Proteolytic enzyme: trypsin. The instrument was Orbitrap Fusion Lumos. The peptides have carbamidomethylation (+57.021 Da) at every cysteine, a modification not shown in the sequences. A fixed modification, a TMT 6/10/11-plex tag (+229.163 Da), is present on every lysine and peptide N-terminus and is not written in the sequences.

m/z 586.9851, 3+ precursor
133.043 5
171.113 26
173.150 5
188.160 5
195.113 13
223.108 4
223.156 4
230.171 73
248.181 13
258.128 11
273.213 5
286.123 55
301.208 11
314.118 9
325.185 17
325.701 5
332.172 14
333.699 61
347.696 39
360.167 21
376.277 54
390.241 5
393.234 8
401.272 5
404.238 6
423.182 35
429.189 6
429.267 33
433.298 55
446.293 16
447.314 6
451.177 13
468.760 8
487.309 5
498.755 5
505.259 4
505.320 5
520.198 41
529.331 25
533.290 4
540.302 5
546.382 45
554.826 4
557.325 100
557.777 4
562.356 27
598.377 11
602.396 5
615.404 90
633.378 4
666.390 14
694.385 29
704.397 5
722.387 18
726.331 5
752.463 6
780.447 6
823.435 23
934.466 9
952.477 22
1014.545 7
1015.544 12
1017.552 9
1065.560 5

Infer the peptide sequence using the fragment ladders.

Since the precursor at m/z 586.9851 has charge 3+, its neutral mass is 1757.933 Da.

y ions in order from the C-terminus, measured from water plus a proton (19.018):
y1 376.277: +357.259 = K(+229.16)
y2 562.356: +186.079 = W
y3 722.387: +160.031 = C(+57.02)
y4 823.435: +101.048 = T
y5 952.477: +129.042 = E
y6 1065.560: +113.083 = L/I
Between the last y ion and the whole peptide (MH+): 693.38 = an open gap

We read the b series from the N-terminus, starting from a proton (1.007):
b1 301.208: +300.201 = A with the terminal +229.16
b2 429.267: +128.059 = Q
b3 557.325: +128.058 = Q
b4 694.385: +137.060 = H

We match the spectrum to AQQHIETCWK, calculated mass 1757.929 Da. The masses do not tell L from I, so that choice is not read from the ladders.

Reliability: 99%
Ions assigned: 376.28 -> y1; 562.36 -> y2; 722.39 -> y3; 823.44 -> y4; 952.48 -> y5; 1065.56 -> y6; 301.21 -> b1; 429.27 -> b2; 557.33 -> b3; 694.39 -> b4; 347.70 -> b4²⁺; 404.24 -> b5²⁺; 468.76 -> b6²⁺; 934.47 -> y5-H2O; 540.30 -> b3-NH3; 273.21 -> a1; 401.27 -> a2; 529.33 -> a3; 666.39 -> a4; 133.04 -> imm. C(cam); 230.17 -> tag ion